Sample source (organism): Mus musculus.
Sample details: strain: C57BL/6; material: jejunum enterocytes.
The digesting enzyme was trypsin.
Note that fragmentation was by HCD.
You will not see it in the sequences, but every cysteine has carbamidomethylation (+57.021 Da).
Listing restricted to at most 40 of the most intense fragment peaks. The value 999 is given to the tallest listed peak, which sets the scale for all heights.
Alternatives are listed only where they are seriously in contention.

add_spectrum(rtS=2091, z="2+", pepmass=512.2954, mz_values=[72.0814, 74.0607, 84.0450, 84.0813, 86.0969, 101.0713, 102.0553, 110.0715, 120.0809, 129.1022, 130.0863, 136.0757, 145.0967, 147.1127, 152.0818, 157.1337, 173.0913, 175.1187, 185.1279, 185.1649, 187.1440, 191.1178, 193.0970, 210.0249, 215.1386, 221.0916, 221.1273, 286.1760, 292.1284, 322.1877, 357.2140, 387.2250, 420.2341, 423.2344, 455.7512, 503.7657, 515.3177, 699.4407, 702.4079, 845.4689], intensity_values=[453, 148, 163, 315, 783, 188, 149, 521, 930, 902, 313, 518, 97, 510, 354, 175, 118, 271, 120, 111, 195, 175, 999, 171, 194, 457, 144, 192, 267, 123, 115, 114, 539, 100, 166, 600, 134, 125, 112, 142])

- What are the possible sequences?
  LAHEIEALK
Match confidence: high, 99%
Lower-ranked matches: none found

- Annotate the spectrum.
  84.0450 immonium E-H2O; 84.0813 immonium K-NH3; 86.0969 immonium L/I; 102.0553 immonium E; 110.0715 immonium H; 129.1022 y1-H2O; 130.0863 y1-NH3; 147.1127 y1; 157.1337 a2; 185.1279 b2; 322.1877 b3; 420.2341 y7^2; 455.7512 y8^2; 702.4079 y6

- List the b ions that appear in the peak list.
  b2 and b3.

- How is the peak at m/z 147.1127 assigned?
  Ion y1 is the peak at m/z 147.1127: the last residue (K), charge 1+.